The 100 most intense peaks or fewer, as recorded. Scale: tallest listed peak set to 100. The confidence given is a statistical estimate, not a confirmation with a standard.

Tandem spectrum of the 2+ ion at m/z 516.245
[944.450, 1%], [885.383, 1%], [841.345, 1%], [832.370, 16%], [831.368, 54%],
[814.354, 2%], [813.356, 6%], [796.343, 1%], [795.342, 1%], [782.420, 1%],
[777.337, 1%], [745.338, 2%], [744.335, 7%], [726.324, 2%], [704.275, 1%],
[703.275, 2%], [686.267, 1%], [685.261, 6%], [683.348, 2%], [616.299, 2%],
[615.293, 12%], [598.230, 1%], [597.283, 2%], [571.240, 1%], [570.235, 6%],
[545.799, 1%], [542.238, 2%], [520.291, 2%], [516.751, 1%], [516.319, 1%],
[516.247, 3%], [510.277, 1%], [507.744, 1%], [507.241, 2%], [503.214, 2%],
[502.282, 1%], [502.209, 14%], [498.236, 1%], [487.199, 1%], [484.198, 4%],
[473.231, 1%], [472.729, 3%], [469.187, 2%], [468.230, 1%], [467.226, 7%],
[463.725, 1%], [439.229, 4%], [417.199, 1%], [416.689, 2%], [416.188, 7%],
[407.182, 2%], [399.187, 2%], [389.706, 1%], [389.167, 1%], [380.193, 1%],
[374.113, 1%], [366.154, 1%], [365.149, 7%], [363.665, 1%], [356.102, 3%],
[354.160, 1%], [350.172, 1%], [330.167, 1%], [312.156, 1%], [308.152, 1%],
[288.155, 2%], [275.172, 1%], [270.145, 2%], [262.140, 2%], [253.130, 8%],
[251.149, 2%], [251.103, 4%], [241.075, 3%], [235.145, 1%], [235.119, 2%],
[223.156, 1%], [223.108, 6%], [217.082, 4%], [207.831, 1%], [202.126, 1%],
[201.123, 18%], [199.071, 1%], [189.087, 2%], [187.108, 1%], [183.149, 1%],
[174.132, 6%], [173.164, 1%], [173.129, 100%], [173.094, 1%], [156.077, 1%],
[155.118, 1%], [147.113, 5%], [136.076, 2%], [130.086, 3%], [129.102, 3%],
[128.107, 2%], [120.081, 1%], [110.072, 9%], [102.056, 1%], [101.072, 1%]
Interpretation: SLSELHCDK, high, 99%
Elemental formula: C42H70N12O16S
Calculated monoisotopic mass: 1030.4753 Da
Cleavages seen: 8 of 8
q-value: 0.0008
Precursor neutral mass: 1030.475 Da
Fragment annotation:
- 102.056: immonium E
- 110.072: immonium H
- 129.102: y1-H2O
- 130.086: y1-NH3
- 147.113: y1
- 173.129: a2
- 174.132: a2+i
- 189.087: SE-CO internal
- 199.071: SE-H2O internal
- 201.123: b2
- 202.126: b2+i
- 217.082: SE internal
- 223.156: LH-CO internal
- 241.075: HC internal
- 251.149: LH internal
- 262.140: y2
- 270.145: b3-H2O
- 288.155: b3
- 308.152: y5²⁺
- 312.156: LSE-H2O internal
- 330.167: LSE internal
- 354.160: LHC internal
- 356.102: HCD internal
- 363.665: y6-H2O²⁺
- 365.149: y3
- 366.154: y3+i
- 380.193: ELH internal
- 399.187: b4-H2O
- 407.182: y7-H2O²⁺
- 416.188: y7²⁺
- 416.689: y7²⁺+i
- 417.199: b4
- 463.725: y8-H2O²⁺
- 467.226: SELH internal
- 468.230: SELH internal+i
- 469.187: LHCD internal
- 472.729: y8²⁺
- 473.231: y8²⁺+i
- 484.198: y4-H2O
- 502.209: y4
- 503.214: y4+i
- 507.241: precursor-H2O²⁺
- 507.744: precursor-H2O²⁺+i
- 516.247: precursor²⁺
- 516.751: precursor²⁺+i
- 597.283: y5-H2O
- 615.293: y5
- 616.299: y5+i
- 726.324: y6-H2O
- 744.335: y6
- 745.338: y6+i
- 813.356: y7-H2O
- 814.354: y7-H2O+i
- 831.368: y7
- 832.370: y7+i
- 885.383: b8
- 944.450: y8

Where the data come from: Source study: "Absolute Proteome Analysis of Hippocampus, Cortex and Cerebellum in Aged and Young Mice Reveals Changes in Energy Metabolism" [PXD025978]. This sample is of Mus musculus origin. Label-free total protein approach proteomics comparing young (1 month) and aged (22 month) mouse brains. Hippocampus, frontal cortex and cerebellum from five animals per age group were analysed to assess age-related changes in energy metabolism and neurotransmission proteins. Sample details: strain: C57BL/10J; extract: SDS lysate, MED FASP LysC and trypsin digest. Protein digestion was performed with trypsin. MS instrument: Q Exactive HF | fragmentation: HCD.